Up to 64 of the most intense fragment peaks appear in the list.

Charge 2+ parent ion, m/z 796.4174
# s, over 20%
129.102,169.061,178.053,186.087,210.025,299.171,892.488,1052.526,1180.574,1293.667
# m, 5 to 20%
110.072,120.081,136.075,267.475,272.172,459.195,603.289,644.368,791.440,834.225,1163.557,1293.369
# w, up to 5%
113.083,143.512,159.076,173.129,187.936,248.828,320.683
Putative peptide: GQIIQC[Carbamidomethyl]TFSATLPR [0.99]
Modified residues: carbamidomethylation on C6
Formula: C69H114N20O21S
Monoisotopic mass: 1590.8188 Da
Precursor error: +0.9 ppm
Explained intensity: 70%
Cleavages seen: 8 of 13
Annotation: {"F immonium": 120.081, "int(SA)": 159.076, "b2-NH3": 169.061, "b2": 186.087, "y2": 272.172, "b3": 299.171, "y6": 644.368, "y7": 791.440, "y8": 892.488, "y9": 1052.526, "y10-NH3": 1163.557, "y10": 1180.574, "y11": 1293.667}

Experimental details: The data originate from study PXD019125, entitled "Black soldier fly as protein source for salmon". The sample analysed here came from Salmo salar. Recorded for this sample: material: skin mucus; time: 7 weeks of feeding. Digested with trypsin. Note that the data were acquired on Q Exactive with HCD fragmentation.